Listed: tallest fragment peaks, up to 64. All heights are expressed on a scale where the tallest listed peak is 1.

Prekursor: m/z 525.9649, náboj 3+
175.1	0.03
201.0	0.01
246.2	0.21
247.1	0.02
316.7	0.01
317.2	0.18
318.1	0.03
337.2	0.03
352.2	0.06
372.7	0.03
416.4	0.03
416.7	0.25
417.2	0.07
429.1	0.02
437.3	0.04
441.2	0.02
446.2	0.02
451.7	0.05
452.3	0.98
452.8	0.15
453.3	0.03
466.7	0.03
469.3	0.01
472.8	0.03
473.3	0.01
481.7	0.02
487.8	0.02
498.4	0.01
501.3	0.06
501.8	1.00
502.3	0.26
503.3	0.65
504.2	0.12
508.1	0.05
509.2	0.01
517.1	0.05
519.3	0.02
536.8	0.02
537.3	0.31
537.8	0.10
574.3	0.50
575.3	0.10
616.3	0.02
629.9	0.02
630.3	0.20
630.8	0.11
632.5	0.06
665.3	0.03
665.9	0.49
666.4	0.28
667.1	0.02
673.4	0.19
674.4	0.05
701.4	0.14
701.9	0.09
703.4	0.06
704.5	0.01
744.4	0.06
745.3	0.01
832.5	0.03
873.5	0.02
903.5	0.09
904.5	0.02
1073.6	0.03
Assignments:
175.1	y1
246.2	y2
317.2	y3
503.3	y4
574.3	y5
673.4	y6
337.2	y6^2+
744.4	y7
372.7	y7^2+
873.5	y8
437.3	y8^2+
472.8	y9^2+
519.3	b2
632.5	b3
703.4	b4
832.5	b5
416.7	b5^2+
903.5	b6
452.3	b6^2+
501.8	b7^2+
1073.6	b8
537.3	b8^2+
630.3	b9^2+
665.9	b10^2+
701.4	b11^2+
501.3	b2-H2O
504.2	y4 M+1
575.3	y5 M+1
674.4	y6 M+1
704.5	b4 M+1
745.3	y7 M+1
904.5	b6 M+1
Match: (tmtpro)-DVLAEAVAWAAR (high)
Molecular formula: C65[13C]7H115N17[15N]2O20
Calculated mass: 1574.8741 Da
Bonds covered: 10 of 11
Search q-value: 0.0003
Protein match: Beta sliding clamp (KY5_4063, A0A291QBJ8)
Location: 8-19
Protein's organism: Streptomyces formicae
Neutral mass: 1574.873 Da
Stretches of unproven order: D1-V2

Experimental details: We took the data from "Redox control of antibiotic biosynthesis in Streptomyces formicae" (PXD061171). The sample originates from Streptomyces formicae. Sample conditions: material: whole-cell biomass; medium: SFM agar; time: 5 days growth. Protease for the digest: trypsin. Spectra were recorded on Orbitrap Eclipse using CID fragmentation. Fragment tolerance: 0.5 m/z.